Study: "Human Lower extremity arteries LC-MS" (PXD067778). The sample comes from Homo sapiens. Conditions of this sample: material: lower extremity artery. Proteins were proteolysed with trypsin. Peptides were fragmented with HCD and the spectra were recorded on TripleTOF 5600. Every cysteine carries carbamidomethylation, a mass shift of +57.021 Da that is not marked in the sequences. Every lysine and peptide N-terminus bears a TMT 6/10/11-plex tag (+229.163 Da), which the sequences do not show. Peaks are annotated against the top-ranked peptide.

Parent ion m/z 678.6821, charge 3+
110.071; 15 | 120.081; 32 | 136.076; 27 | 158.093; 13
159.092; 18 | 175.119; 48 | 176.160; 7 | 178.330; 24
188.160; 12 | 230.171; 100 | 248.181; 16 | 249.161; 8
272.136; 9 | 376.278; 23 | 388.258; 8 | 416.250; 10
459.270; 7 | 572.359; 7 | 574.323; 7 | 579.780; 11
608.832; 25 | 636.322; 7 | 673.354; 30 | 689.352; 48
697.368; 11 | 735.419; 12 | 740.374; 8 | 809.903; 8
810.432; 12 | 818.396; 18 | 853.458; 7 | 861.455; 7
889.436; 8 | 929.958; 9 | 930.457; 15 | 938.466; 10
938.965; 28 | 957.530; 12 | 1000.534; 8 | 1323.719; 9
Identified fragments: nothing assigned
Proposed sequence: no confident match
Measured neutral mass: 2033.024 Da